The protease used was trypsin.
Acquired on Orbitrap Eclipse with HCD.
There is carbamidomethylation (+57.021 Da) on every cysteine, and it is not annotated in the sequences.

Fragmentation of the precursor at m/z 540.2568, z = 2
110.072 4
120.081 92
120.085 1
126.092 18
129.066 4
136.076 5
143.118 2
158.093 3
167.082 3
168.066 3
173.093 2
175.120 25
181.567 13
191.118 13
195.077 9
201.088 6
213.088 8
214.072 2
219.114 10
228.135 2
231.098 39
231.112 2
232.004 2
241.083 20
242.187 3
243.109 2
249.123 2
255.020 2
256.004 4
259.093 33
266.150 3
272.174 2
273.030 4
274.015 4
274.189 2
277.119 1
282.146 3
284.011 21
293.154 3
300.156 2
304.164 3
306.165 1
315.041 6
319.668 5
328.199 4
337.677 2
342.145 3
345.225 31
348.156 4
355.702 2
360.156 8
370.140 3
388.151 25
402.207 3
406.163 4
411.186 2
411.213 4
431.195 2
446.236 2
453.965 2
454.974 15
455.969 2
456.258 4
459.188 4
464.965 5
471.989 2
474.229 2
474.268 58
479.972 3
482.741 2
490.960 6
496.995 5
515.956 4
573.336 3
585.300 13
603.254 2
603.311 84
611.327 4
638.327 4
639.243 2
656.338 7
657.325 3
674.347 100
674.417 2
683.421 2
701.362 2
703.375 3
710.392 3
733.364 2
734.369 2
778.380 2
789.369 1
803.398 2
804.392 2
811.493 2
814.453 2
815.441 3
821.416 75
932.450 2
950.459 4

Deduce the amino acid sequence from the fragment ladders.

Precursor: m/z 540.2568; charge: 2+; neutral mass: 1078.499 Da.

The y series goes from the C-terminus, and its starting value is water plus a proton (19.018):
y1 175.120: +156.102 = R
y? 345.225: +170.105 = possibly A + V, or G + L/I
y? 474.268: +129.043 = E
y? 603.311: +129.043 = E
y? 674.347: +71.036 = A
y? 821.416: +147.069 = F
y? 950.459: +129.043 = E
From the final y ion to the whole peptide (MH+): 129.05 = E

b ladder (N-terminus first), start = proton (1.007):
b2 259.093: +258.086 = maybe E + E
b3 406.163: +147.070 = F

These singly charged ions give only part of the sequence: EEFAEE[170.105]R.

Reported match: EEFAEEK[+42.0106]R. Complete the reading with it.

Gap 170.105 -> K[+42.0106] (170.106)
The whole peptide comes to 1078.493 Da, against 1078.499 measured.

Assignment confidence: 0.99
Annotated peaks:
674.35 y5
120.08 imm F
603.31 y4
821.42 y6
474.27 y3
231.10 a2
259.09 b2
345.23 y2
175.12 y1
388.15 b3-H2O
241.08 b2-H2O
126.09 imm K(ac)-NH3
585.30 y4-H2O
191.12 int FA-CO
219.11 int FA
656.34 y5-H2O
201.09 int AE
456.26 y3-H2O
348.16 int EFA
459.19 b4-H2O
411.21 y6++
950.46 y7
406.16 b3
328.20 y2-NH3
293.15 y4-H2O++
657.33 y5-NH3
402.21 y6-H2O++
158.09 y1-NH3
282.15 int EK[+42.0106]-H2O
143.12 imm K(ac)
932.45 y7-H2O
173.09 int AE-CO
804.39 y6-NH3
300.16 int EK[+42.0106]
337.68 y5++
249.12 int EF-CO
277.12 int EF